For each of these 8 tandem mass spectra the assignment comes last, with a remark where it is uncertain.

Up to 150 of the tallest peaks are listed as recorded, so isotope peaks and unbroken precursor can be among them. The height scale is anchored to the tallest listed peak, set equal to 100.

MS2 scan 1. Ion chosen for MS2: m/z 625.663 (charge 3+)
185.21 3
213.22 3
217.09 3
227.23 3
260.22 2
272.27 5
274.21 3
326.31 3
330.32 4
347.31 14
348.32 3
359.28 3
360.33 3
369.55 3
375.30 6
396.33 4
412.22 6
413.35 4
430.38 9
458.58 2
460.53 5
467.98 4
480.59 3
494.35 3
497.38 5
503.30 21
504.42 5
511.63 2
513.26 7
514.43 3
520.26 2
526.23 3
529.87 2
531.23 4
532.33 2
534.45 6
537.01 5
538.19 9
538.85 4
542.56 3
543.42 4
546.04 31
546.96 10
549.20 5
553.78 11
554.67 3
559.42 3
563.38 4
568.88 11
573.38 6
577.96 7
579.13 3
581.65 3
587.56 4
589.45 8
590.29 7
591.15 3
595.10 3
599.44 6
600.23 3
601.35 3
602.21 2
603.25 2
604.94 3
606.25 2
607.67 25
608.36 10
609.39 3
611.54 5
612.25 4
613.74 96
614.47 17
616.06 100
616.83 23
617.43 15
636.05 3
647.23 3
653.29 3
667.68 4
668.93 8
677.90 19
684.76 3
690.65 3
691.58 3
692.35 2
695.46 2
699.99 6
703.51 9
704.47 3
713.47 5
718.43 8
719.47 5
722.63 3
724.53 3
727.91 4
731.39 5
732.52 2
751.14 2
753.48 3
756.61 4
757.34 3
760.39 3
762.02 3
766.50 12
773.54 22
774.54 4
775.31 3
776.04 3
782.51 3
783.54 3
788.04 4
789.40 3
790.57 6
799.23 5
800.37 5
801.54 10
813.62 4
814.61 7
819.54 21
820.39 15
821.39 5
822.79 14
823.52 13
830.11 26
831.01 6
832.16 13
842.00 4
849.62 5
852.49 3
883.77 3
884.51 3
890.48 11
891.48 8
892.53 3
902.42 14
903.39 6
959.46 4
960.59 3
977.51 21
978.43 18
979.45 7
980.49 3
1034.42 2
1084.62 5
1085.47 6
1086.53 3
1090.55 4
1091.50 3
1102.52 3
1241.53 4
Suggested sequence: LVLTDGNSPSTSSIQTVR
Reliability: almost certain
Lower-ranked matches: none
Explained peaks: y2 +VR at 274.21, y3 +T at 375.30, y4 +Q at 503.30, y5 +I at 616.06, y6 +S at 703.51, y10++ at 538.19, y16++ at 832.16, b2 +LV at 213.22, b8 at 800.37, b11 +PST at 1085.47, b16++ at 801.54, y15-H2O++ at 766.50, b14-H2O++ at 677.90, y4 13C at 504.42, y6 13C at 704.47, b11 13C at 1086.53

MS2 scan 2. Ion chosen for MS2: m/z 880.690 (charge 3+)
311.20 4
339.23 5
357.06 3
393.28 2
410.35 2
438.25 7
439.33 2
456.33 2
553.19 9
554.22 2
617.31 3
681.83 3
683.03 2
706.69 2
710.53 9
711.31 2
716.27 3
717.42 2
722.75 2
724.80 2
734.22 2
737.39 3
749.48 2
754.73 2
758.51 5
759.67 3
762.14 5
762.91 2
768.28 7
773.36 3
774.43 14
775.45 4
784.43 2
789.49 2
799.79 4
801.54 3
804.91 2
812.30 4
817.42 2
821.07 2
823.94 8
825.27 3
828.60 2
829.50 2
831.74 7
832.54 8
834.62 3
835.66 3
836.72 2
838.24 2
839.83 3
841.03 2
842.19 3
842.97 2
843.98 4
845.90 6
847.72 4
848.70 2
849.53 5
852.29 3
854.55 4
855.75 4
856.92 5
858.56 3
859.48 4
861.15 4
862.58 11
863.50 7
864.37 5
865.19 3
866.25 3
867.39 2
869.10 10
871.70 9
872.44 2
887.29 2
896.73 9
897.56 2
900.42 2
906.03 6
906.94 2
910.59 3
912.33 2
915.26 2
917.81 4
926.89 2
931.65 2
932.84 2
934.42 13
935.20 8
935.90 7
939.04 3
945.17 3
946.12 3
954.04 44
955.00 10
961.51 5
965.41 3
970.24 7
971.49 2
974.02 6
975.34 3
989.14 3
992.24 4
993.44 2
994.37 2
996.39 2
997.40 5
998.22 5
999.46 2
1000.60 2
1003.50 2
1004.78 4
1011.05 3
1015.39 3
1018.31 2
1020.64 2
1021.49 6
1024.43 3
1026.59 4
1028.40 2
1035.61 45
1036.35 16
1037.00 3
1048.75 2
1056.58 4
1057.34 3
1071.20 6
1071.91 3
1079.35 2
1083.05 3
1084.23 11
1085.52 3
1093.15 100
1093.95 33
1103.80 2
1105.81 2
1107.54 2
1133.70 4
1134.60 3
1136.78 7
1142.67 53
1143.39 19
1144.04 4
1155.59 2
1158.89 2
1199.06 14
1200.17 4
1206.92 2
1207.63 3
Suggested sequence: ENIVDYDEDGAGEDDHEGYDINR
Reliability: almost certain
Lower-ranked matches: none
Explained peaks: y12++ at 710.53, y14++ +GA at 774.43, y16++ +ED at 896.73, y17++ +D at 954.04, y18++ +Y at 1035.61, y19++ +D at 1093.15, y20++ +V at 1142.67, y21++ +I at 1199.06, b5-H2O at 553.19, y19-H2O++ or y19-NH3++ at 1084.23

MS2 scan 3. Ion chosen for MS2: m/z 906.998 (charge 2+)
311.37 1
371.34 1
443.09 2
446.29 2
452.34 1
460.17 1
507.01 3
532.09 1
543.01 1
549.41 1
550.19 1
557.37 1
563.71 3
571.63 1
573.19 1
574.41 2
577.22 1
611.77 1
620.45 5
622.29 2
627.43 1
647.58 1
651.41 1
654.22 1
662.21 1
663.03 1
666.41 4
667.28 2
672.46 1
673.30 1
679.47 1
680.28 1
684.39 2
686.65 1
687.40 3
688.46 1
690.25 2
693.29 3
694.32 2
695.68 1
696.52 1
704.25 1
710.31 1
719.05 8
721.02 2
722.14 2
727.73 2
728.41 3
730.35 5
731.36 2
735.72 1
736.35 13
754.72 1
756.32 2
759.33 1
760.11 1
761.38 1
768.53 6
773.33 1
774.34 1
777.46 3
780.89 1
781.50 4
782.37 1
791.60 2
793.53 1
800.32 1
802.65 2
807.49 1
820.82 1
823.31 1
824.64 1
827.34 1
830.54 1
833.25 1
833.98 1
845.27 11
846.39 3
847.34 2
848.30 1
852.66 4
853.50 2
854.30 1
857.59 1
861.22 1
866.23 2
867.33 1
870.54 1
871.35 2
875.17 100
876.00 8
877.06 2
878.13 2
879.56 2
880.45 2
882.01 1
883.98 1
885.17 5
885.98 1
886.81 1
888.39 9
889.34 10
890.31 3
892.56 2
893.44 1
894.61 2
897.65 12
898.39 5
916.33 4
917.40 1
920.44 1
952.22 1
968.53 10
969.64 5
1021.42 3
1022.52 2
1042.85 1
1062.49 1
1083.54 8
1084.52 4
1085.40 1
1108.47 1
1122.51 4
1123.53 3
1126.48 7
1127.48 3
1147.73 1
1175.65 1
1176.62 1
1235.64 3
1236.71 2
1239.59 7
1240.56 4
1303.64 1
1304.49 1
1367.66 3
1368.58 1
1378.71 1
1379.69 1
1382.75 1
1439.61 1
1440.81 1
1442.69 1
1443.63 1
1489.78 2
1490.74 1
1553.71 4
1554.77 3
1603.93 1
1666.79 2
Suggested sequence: TLRPM[+15.9949]DDAPIIQSVIK
Reliability: almost certain
Lower-ranked matches: none
Explained peaks: y4 at 446.29, y6 +IQ at 687.40, y9 +API at 968.53, y10 +D at 1083.54, b6 at 730.35, b7 +D at 845.27, b8 +A at 916.33, b10 +PI at 1126.48, b10++ at 563.71, b11 +I at 1239.59, b12 +Q at 1367.66, b14 +SV at 1553.71, b15 +I at 1666.79, a8 at 888.39, y6 13C at 688.46, b6 13C at 731.36, b7 13C at 846.39, b8 13C at 917.40, y9 13C at 969.64, y10 13C at 1084.52, b10 13C at 1127.48, b11 13C at 1240.56, b12 13C at 1368.58, b14 13C at 1554.77

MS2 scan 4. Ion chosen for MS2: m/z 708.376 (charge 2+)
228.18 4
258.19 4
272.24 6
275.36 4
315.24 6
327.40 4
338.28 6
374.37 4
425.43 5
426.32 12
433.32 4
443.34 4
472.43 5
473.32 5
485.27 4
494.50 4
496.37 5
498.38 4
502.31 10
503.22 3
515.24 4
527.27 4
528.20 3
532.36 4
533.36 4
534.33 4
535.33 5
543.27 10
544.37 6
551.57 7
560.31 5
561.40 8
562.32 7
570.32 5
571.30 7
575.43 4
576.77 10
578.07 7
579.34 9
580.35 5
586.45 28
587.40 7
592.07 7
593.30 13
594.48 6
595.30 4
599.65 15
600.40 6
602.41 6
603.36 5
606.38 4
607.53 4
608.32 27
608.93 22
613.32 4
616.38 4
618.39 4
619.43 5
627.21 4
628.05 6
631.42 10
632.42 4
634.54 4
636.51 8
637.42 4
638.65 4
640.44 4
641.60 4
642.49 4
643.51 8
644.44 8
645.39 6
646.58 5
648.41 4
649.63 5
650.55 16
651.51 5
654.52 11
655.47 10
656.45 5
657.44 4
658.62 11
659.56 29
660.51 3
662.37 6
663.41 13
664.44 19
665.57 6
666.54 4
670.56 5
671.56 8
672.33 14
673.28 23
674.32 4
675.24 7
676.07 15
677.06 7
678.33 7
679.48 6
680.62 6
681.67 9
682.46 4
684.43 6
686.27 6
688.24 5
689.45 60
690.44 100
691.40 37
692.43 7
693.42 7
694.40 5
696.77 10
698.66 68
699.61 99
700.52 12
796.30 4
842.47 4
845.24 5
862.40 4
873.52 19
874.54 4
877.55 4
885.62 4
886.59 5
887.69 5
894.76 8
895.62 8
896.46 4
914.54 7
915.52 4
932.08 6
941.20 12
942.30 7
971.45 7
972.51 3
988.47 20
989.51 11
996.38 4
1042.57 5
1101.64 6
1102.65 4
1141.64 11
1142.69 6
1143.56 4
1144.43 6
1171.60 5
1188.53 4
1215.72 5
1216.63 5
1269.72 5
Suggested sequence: SINLDNKEQVQK
Reliability: almost certain
Lower-ranked matches: none
Explained peaks: y3 +VQK at 374.37, y4 +Q at 502.31, y5 +E at 631.42, y7 +NK at 873.52, y8 +D at 988.47, y9 +L at 1101.64, y10 +N at 1215.72, y10++ at 608.32, b3 +SIN at 315.24, b5 +LD at 543.27, b8 +NKE at 914.54, b9 +Q at 1042.57, b10 +V at 1141.64, b11 +Q at 1269.72, a5 at 515.24, p-H2O++ at 699.61, y4 13C at 503.22, y5 13C at 632.42, y7 13C at 874.54, b8 13C at 915.52, y8 13C at 989.51, y9 13C at 1102.65, b10 13C at 1142.69

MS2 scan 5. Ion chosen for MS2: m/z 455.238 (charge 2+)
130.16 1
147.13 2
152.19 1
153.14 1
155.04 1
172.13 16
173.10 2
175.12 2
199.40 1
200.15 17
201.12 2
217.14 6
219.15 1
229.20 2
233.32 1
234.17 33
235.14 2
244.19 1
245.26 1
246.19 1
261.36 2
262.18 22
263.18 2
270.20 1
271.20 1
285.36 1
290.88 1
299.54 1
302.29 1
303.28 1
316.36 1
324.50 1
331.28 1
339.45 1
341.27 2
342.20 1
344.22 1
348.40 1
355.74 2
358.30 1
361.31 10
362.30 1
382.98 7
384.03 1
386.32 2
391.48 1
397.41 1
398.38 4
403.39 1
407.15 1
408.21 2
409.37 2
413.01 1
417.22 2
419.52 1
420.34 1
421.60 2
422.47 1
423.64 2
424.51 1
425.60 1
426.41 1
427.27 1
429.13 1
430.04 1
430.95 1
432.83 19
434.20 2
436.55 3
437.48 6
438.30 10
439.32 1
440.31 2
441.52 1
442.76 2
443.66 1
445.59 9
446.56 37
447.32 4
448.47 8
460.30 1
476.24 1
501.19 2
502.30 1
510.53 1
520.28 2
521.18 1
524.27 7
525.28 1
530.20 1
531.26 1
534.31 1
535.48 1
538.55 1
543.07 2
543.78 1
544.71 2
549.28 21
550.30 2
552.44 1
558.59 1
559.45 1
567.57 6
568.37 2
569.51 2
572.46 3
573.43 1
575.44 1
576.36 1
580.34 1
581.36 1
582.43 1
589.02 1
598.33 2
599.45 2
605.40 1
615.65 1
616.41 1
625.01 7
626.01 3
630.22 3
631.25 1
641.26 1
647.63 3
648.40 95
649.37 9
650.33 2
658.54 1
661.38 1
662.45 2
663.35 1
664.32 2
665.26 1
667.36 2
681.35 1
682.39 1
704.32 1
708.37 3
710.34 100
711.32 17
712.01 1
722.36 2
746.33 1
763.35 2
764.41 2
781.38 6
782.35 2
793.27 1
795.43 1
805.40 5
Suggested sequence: NFVDSLSK
Reliability: more likely than not
Lower-ranked matches: none
Explained peaks: y4 at 434.20, y5 +D at 549.28, y6 +V at 648.40, y7++ +F at 398.38, b2 +NF at 262.18, b3 +V at 361.31, b7 at 763.35, y2-NH3 at 217.14, y2 or a2 at 234.17, p-H2O++ at 446.56, b3 13C at 362.30, y5 13C at 550.30, y6 13C at 649.37

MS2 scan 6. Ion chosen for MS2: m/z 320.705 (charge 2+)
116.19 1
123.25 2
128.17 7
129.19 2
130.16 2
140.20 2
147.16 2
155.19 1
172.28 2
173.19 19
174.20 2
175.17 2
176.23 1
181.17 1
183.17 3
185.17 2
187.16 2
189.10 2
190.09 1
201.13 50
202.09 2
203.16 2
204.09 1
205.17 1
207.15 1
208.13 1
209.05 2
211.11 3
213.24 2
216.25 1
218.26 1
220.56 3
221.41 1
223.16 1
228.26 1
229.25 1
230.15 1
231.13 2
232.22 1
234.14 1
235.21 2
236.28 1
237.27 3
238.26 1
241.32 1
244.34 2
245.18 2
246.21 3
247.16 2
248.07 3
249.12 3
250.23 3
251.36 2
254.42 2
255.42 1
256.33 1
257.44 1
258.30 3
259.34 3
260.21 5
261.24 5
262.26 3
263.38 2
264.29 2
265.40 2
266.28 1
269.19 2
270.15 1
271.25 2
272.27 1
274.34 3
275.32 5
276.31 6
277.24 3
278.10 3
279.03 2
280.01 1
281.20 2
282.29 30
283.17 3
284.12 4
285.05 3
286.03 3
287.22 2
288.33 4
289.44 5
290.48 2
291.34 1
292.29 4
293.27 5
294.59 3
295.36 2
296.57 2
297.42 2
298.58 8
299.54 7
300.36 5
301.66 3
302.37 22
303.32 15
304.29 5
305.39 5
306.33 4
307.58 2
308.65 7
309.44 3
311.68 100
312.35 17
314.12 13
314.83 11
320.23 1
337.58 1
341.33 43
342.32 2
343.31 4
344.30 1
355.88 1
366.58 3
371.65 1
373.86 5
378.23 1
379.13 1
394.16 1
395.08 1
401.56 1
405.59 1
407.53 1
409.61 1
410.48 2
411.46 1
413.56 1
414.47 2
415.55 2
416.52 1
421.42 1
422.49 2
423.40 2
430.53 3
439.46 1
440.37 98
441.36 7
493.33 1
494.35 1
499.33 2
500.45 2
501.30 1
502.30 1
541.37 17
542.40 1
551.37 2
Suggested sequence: unassigned

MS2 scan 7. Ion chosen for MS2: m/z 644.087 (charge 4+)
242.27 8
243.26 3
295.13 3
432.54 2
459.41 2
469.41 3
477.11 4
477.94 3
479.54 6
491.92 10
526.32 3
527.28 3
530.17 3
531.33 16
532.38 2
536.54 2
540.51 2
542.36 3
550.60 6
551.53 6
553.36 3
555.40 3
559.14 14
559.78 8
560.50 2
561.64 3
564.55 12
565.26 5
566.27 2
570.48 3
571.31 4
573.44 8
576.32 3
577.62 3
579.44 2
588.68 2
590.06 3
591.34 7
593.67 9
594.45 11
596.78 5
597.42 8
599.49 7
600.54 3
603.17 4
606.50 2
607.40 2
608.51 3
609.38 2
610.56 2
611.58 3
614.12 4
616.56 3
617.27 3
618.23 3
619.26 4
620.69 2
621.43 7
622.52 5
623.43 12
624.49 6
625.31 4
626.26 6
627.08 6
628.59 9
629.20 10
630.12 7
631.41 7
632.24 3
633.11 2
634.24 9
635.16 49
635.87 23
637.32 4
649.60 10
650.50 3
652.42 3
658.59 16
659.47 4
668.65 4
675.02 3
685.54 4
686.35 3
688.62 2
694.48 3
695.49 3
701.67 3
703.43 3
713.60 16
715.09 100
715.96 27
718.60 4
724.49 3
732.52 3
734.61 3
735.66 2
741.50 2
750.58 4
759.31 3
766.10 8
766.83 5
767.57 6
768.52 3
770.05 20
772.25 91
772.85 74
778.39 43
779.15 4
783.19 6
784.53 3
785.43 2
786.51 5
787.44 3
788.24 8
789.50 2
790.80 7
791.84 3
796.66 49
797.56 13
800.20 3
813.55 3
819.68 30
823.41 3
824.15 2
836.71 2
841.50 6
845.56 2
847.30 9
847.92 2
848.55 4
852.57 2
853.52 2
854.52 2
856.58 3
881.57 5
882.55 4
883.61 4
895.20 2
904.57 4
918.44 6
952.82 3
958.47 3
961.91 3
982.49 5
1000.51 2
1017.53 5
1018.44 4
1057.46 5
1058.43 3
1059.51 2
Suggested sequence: none found

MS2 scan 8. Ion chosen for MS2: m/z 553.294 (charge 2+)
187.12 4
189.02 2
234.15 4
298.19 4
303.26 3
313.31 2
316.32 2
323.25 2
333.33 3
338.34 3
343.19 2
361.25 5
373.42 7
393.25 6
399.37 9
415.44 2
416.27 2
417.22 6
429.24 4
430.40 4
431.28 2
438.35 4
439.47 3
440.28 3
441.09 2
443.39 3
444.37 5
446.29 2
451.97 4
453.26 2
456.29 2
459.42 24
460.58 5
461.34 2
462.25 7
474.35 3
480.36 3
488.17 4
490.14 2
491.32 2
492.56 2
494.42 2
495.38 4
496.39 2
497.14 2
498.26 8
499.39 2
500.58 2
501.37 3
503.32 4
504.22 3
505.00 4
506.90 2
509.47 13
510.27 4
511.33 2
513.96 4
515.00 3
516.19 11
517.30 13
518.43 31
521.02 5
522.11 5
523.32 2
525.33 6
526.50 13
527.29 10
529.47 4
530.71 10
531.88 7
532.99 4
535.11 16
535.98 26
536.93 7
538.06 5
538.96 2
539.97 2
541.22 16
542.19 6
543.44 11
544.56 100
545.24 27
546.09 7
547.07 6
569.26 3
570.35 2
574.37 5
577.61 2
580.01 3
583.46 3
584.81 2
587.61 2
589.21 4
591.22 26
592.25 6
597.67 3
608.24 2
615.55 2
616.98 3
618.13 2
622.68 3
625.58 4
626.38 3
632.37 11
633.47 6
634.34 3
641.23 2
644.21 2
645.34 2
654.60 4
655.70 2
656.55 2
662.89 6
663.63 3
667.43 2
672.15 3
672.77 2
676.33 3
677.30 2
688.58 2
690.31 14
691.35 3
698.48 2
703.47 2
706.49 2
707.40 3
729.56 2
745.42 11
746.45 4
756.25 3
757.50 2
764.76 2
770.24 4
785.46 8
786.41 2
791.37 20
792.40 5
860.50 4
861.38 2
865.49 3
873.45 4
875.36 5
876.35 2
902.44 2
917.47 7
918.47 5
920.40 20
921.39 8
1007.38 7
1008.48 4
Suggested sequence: STGDIDTLKR
Reliability: highly likely
Lower-ranked matches: none
Explained peaks: y2 +KR at 303.26, y4 +TL at 517.30, y5 +D at 632.37, y6 +I at 745.42, y7 +D at 860.50, y8 +G at 917.47, y8++ at 459.42, b2 +ST at 189.02, b6 at 589.21, b7 +T at 690.31, y3-NH3 at 399.37, p-H2O++ at 544.56, p-NH3++ at 545.24, y5 13C at 633.47, b7 13C at 691.35, y6 13C at 746.45, y7 13C at 861.38, y8 13C at 918.47

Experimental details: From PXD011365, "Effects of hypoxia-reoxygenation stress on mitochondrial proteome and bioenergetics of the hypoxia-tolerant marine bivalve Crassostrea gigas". Species sampled: Magallana gigas. Proteolysis was carried out with trypsin. MS2 resolution: low (0.5 m/z tolerance).